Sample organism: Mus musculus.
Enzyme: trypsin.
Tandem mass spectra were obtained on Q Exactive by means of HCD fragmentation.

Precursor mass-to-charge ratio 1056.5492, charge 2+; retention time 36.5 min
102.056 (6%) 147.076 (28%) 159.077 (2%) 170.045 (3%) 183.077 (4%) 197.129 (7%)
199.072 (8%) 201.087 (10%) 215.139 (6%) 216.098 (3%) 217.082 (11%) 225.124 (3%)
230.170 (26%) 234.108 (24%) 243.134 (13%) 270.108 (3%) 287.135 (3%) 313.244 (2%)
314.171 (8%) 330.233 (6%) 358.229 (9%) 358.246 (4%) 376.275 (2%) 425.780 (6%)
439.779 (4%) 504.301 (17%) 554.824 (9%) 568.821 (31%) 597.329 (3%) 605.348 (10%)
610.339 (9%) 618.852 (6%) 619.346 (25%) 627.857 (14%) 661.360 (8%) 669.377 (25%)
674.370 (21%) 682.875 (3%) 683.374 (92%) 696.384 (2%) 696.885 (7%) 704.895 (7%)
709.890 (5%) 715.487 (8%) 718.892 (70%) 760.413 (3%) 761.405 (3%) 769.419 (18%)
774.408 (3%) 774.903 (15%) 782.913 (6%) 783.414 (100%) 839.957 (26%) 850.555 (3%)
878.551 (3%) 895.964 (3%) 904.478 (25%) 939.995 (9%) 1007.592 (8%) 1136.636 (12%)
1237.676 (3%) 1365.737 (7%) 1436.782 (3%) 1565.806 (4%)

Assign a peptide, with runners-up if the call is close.
[TMT6plex]-QK[TMT6plex]YEETQAELEASQ [secure, 99%]

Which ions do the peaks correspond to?
147.076 y1
234.108 y2
358.229 b1
715.487 b2
878.551 b3
1007.592 b4
1136.636 b5
1237.676 b6
1365.737 b7
683.374 b7^2
1436.782 b8
718.892 b8^2
783.414 b9^2
839.957 b10^2
904.478 b11^2
939.995 b12^2
216.098 y2-18
217.082 y2-17
287.135 y3-18
674.370 b7-18^2
709.890 b8-18^2
774.408 b9-18^2
774.903 b9-17^2
895.964 b11-17^2
330.233 a1
850.555 a3
159.077 internal AS
183.077 internal AE-18
201.087 internal AE
215.139 internal EL-28
225.124 internal EL-18
243.134 internal EL
314.171 internal AEL
102.056 immonium E
230.170 whole tag

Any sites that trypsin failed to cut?
1 missed: after K2.

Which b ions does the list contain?
b1, b2, b3, b4, b5, b6, b7, b8, b9, b10, b11 and b12.

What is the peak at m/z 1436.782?
m/z 1436.782 is due to b8, that is, the first 8 residues (QKYEETQA), charge 1+.

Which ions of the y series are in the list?
y1 and y2.